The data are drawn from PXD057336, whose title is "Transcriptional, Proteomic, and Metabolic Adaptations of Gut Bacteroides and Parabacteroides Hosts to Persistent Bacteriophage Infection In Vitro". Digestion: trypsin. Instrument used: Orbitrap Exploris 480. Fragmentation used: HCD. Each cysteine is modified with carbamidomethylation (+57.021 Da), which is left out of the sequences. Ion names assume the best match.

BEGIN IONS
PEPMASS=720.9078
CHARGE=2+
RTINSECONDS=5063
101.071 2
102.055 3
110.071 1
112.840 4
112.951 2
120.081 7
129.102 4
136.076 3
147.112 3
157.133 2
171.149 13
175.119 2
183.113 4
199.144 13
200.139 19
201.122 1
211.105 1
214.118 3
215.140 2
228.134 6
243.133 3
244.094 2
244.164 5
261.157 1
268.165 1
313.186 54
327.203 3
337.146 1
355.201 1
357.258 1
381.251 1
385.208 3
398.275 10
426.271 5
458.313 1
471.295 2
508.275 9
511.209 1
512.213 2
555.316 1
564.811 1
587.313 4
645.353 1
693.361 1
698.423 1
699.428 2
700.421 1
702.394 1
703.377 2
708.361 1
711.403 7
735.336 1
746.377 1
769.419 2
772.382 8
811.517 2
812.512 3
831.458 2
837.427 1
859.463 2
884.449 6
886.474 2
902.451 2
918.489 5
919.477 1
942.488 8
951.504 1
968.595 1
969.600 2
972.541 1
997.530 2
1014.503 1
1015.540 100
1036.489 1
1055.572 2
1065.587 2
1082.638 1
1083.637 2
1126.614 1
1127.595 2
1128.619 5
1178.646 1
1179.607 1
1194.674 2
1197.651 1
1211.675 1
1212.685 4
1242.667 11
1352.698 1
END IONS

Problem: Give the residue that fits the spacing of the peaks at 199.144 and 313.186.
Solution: Gap 114.042: asparagine (N), residue mass 114.043.

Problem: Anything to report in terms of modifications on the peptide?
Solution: Modifications to report: none.

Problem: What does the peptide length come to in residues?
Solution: Residues: 13.

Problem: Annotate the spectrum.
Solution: 645.353 is y5 | 831.458 is y7 +SV | 918.489 is y8 +S | 1015.540 is y9 +P | 508.275 is y9 2+ | 1128.619 is y10 +I | 564.811 is y10 2+ | 1242.667 is y11 +N | 199.144 is b2 +VV | 313.186 is b3 +N | 426.271 is b4 +I | 1194.674 is b11 | 997.530 is y9-H2O | 171.149 is a2 | 398.275 is a4 | 200.139 is int NI-CO | 214.118 is int VN | 215.140 is int LE-CO | 228.134 is int NI | 243.133 is int LE | 327.203 is int VNI | 385.208 is int IPSS | 102.055 is imm. E

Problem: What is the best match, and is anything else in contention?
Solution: VVNIPSSVRLEDL
P(correct): 0.99